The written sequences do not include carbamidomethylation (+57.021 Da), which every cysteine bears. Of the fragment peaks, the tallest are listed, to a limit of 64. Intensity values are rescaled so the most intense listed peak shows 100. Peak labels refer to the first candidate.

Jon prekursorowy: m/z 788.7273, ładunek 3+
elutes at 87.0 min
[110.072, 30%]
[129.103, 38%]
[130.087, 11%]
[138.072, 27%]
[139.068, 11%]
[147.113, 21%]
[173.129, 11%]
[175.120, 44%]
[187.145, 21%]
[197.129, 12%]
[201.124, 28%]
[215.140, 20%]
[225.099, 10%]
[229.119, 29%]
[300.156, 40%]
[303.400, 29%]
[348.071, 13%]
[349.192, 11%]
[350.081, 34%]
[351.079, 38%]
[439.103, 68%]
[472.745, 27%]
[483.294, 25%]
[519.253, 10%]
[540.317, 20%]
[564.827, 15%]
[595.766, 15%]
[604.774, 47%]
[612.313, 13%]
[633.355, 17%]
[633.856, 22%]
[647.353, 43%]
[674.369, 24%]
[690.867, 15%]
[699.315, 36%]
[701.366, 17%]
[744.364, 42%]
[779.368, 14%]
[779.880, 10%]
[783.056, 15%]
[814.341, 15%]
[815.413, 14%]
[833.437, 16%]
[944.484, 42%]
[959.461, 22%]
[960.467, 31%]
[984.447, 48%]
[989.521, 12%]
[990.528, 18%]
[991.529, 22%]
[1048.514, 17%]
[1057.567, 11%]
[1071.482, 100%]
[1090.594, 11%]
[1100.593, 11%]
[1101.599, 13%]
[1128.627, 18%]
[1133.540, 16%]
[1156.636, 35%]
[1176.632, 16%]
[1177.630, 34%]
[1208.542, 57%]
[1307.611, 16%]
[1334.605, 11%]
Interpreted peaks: y1+ (175.120), y5+ (699.315), y6+ (814.341), y8+ (984.447), y9+ (1071.482), y10+ (1208.542), y10++ (604.774), y11+ (1307.611), b7+ (701.366), b9+ (944.484), b9++ (472.745), b10+ (1057.567), b11+ (1156.636), b12++ (647.353), b13++ (690.867), b16++ (833.437), y10-H2O++ (595.766), precursor-NH3+++ (783.056), immonium H (110.072)
Possible sequences:
#1 RISGASEKDIVHSGLDYTMER (prob. 0.90)
Mods: none
Formula: C99H162N30O35S
Calculated mass: 2363.1540 Da
Matched intensity: 40%
Protein: Glutamate dehydrogenase, mitochondrial (Gdh, P54385)
Order taken from the database: R1-E7, K8-D9, G14-L15, Y17-E20

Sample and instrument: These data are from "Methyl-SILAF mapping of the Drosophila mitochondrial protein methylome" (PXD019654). Sample origin: Drosophila melanogaster. Enzyme: trypsin. Precursor fragmentation: HCD.